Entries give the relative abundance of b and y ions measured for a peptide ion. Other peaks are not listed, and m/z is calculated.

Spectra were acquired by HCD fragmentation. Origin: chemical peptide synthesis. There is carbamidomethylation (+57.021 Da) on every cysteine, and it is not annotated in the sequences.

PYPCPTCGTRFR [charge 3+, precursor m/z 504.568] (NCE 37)
175.119 55 y_1
261.123 16 b_2
449.222 9 y_7^2
497.748 100 y_8^2
577.763 56 y_9^2
626.290 93 y_10^2
636.358 8 y_5
707.821 10 y_11^2
994.489 15 y_8

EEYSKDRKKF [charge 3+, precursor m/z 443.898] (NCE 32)
166.086 36 y_1
259.092 16 b_2
289.692 36 y_4^2
294.181 7 y_2
347.206 31 y_5^2
411.253 41 y_6^2
454.769 96 y_7^2
536.301 100 y_8^2
578.377 19 y_4
582.804 82 b_9^2
600.822 12 y_9^2
637.283 15 b_5
693.404 81 y_5
821.499 12 y_6
908.531 11 y_7

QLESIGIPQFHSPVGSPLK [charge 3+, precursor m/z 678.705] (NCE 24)
147.113 2 y_1
242.150 15 b_2
260.197 1 y_2
357.250 3 y_3
371.193 6 b_3
444.282 1 y_4
458.225 2 b_4
461.261 2 y_9^2
501.303 1 y_5
534.795 2 y_10^2
571.309 2 b_5
598.825 1 y_11^2
625.830 1 b_11^2
628.330 1 b_6
647.351 100 y_12^2
697.424 5 y_7
703.893 9 y_13^2
732.404 91 y_14^2
741.414 1 b_7
784.456 5 y_8
788.946 15 y_15^2
795.917 1 b_15^2
832.462 25 y_16^2
838.467 1 b_8
896.983 30 y_17^2
921.515 4 y_9
953.525 4 y_18^2
1068.584 2 y_10
1196.642 1 y_11
1293.695 5 y_12

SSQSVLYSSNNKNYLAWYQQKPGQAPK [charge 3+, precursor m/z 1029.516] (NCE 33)
244.166 33 y_2
303.130 9 b_3
315.203 9 y_3
390.162 21 b_4
489.230 10 b_5
500.283 5 y_5
572.809 5 y_10^2
597.336 100 y_6
602.314 7 b_6
701.367 7 y_12^2
705.336 6 b_13^2
725.430 22 y_7
853.489 12 y_8
981.548 15 y_9
1074.553 8 y_18^2
1144.611 28 y_10
1161.585 14 y_20^2
1243.117 14 y_21^2
1299.659 14 y_22^2
1330.690 18 y_11
1401.727 21 y_12
1514.811 10 y_13

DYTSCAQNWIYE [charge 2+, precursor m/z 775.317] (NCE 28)
148.060 34 y_1
279.098 9 b_2
311.124 100 y_2
380.145 5 b_3
698.245 5 b_6
826.304 9 b_7
940.346 9 b_8
1126.426 18 b_9
1239.510 6 b_10

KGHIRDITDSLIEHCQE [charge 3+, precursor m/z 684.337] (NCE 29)
148.060 100 y_1
186.124 15 b_2
276.119 12 y_2
354.201 32 b_6^2
410.743 24 b_7^2
436.150 38 y_3
461.267 21 b_8^2
518.780 84 b_9^2
562.296 37 b_10^2
573.209 42 y_4
618.838 54 b_11^2
702.251 34 y_5
730.322 36 y_12^2
739.902 73 b_13^2
808.431 52 b_14^2
815.335 50 y_6
888.446 54 b_15^2
928.419 32 y_7
952.476 23 b_16^2
1015.451 27 y_8

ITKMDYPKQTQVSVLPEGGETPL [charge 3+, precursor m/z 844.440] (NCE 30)
132.102 1 y_1
215.139 1 b_2
229.155 100 y_2
330.202 7 y_3
343.234 1 b_3
474.274 2 b_4
573.288 1 y_6
589.301 4 b_5
603.813 1 b_10^2
667.842 1 b_11^2
717.376 2 b_12^2
752.365 8 b_6
760.893 2 b_13^2
799.383 4 y_8
810.427 4 b_14^2
849.417 1 b_7
866.969 5 b_15^2
912.467 1 y_9
915.495 1 b_16^2
977.512 1 b_8
980.016 1 b_17^2
1008.527 1 b_18^2
1037.038 1 b_19^2
1101.559 1 b_20^2
1105.571 1 b_9
1152.083 1 b_21^2
1206.619 1 b_10
1334.677 1 b_11
1433.746 1 b_12
1520.778 1 b_13
1619.846 1 b_14
1732.930 4 b_15

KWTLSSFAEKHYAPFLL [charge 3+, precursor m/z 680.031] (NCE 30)
132.102 47 y_1
245.186 48 y_2
315.182 8 b_2
489.307 17 y_4
529.313 7 b_4
658.343 11 b_11^2
703.377 8 b_6
739.875 11 b_12^2
775.394 56 b_13^2
823.920 10 b_14^2
850.446 6 b_7
862.456 15 y_15^2
897.454 98 b_15^2
953.996 25 b_16^2
955.496 8 y_16^2
1117.604 100 y_9
1178.620 7 b_10

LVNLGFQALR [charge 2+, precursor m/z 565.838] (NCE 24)
175.119 6 y_1
213.160 46 b_2
288.203 4 y_2
317.687 1 y_5^2
327.203 54 b_3
346.198 1 y_6^2
359.240 7 y_3
402.740 2 y_7^2
440.287 13 b_4
459.761 21 y_8^2
487.299 12 y_4
497.308 4 b_5
509.296 6 y_9^2
634.367 18 y_5
644.377 2 b_6
691.389 100 y_6
772.435 1 b_7
804.473 23 y_7
843.472 1 b_8
918.516 85 y_8
956.556 1 b_9
1017.584 4 y_9

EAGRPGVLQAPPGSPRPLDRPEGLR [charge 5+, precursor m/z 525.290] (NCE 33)
175.119 3 y_1
201.087 1 b_2
286.164 1 y_5^2
334.180 1 b_7^2
345.224 2 y_3
364.214 8 y_6^2
390.722 1 b_8^2
414.210 1 b_4
421.728 1 y_7^2
435.918 1 y_11^3
454.751 2 b_9^2
464.928 1 y_12^3
474.267 1 y_4
478.270 1 y_8^2
483.936 2 y_13^3
490.270 1 b_10^2
516.286 39 y_14^3
526.796 1 y_9^2
548.637 100 y_15^3
568.284 1 b_6
571.320 3 y_5
572.316 43 y_16^3
615.003 12 y_17^3
652.697 2 y_18^3
653.373 2 y_11^2
667.352 5 b_7
696.889 1 y_12^2
725.400 1 y_13^2
727.421 1 y_6
737.078 1 y_21^3
773.926 5 y_14^2
780.436 3 b_8
822.452 3 y_15^2
857.971 1 y_16^2
908.495 1 b_9
979.532 1 b_10

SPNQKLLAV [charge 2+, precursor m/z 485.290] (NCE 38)
118.086 100 y_1
185.092 45 b_2
189.123 91 y_2
299.135 12 b_3
302.207 4 y_3
334.690 6 b_6^2
427.194 52 b_4
441.774 7 y_8^2
543.386 15 y_5
555.289 31 b_5
668.373 65 b_6
781.457 16 b_7
785.488 12 y_7
852.494 6 b_8

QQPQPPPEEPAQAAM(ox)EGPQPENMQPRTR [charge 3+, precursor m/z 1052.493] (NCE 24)
257.124 33 b_2
354.177 9 b_3
482.236 18 b_4
564.783 2 y_9^2
579.289 2 b_5
705.849 2 y_12^2
914.925 1 y_16^2
1031.505 3 y_8
1062.999 5 y_19^2
1127.521 2 y_20^2
1240.568 7 y_22^2
1289.095 19 y_23^2
1337.621 100 y_24^2
1401.650 2 y_25^2
1450.177 39 y_26^2

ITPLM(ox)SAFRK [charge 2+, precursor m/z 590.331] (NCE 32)
147.113 2 y_1
215.139 10 b_2
312.192 1 b_3
378.197 4 y_6^2
434.739 9 y_7^2
450.282 3 y_3
483.266 100 y_8^2
521.319 3 y_4
533.789 14 y_9^2
608.352 15 y_5
755.387 21 y_6
868.471 8 y_7
965.524 30 y_8
1066.571 1 y_9

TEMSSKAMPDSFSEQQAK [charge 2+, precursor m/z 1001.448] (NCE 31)
147.113 3 y_1
218.150 16 y_2
231.098 29 b_2
362.138 7 b_3
449.170 6 b_4
474.267 6 y_4
664.297 9 b_6
690.342 6 y_6
735.334 52 b_7
866.375 52 b_8
886.403 23 y_16^2
924.442 19 y_8
1136.522 100 y_10
1267.562 34 y_11
1338.599 37 y_12